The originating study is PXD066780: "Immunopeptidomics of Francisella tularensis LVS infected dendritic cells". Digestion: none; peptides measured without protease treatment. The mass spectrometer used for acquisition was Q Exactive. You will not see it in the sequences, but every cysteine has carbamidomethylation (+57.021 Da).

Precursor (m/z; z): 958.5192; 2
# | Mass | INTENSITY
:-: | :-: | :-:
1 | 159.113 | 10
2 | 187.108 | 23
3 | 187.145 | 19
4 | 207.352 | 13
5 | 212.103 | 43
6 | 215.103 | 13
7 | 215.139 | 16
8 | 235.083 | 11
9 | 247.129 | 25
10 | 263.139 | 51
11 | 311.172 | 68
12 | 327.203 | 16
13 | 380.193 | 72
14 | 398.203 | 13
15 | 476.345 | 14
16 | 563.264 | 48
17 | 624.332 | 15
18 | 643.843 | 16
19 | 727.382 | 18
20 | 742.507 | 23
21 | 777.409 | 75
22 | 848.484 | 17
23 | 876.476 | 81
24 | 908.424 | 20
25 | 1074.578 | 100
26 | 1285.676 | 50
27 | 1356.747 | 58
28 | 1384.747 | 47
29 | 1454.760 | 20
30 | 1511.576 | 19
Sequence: LTGMAFRVPTPNVSVVDL - 0.90
Modified residues: none
Monoisotopic mass: 1915.0237 Da
Error: +0.1 ppm
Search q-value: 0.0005
Observed mass: 1915.024 Da
Peak assignments: b10 1074.578 | b8 876.476 | b7 777.409 | internal PNV 311.172 | a13 1356.747 | b12 1285.676 | b13 1384.747 | internal PN 212.103 | y2 247.129 | internal VS 187.108 | b14-NH3 1454.760 | a2 187.145 | b14-H2O 2+ 727.382 | a8 848.484 | b2 215.139 | internal PNVS 398.203 | internal VD 215.103 | internal VS-CO 159.113